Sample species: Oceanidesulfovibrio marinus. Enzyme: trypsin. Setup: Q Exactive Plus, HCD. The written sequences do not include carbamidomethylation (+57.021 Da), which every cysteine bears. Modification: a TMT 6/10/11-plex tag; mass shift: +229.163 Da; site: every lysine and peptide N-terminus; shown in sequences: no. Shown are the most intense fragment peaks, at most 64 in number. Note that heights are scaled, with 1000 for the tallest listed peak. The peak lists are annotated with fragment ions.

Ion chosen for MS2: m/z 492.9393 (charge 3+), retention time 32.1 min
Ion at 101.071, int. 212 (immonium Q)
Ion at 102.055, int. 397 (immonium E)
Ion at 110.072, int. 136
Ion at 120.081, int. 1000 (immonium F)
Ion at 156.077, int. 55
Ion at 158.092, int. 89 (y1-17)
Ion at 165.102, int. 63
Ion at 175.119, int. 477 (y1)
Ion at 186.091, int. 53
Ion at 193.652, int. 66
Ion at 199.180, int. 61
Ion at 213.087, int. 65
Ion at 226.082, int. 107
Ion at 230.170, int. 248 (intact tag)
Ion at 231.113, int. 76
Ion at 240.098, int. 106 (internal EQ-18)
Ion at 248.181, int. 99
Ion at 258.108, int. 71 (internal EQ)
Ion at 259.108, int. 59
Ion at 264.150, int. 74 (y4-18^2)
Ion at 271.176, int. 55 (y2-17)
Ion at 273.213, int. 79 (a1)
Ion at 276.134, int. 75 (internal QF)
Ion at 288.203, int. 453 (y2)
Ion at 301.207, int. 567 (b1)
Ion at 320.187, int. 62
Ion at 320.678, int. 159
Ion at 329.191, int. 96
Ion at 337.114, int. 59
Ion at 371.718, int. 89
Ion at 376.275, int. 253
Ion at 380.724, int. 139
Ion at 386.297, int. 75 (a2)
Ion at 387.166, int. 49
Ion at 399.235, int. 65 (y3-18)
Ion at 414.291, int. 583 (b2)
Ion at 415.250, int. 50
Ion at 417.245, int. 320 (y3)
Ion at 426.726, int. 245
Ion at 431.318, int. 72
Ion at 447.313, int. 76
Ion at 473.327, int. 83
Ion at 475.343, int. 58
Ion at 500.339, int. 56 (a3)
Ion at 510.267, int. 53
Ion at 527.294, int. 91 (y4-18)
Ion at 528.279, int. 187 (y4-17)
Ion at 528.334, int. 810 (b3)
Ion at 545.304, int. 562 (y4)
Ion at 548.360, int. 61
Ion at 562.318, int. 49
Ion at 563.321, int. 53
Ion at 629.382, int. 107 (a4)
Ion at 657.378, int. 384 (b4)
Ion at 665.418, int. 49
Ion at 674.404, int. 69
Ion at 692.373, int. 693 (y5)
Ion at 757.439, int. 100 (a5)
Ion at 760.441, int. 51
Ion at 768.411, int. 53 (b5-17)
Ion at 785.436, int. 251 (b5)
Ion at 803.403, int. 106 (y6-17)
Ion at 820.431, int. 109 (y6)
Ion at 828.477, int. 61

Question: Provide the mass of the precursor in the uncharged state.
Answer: Mass (neutral) 1475.796 Da, computed as (m/z − 1.00728) × 3.

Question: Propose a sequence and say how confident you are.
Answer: ALNEQFQELR, firm, 99%

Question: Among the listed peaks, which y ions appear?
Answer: y1, y2, y3, y4, y5 and y6.

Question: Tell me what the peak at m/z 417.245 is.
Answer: That's y3 at m/z 417.245, in other words the last 3 residues (ELR), charge 1+.

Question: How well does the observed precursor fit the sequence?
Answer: The expected m/z is 492.9385, making the error +1.7 ppm.

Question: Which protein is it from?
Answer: Radical SAM protein (E8L03_05555, A0ABX6NEE4), residues 287 to 296 (other genes whose proteins hold it: 1).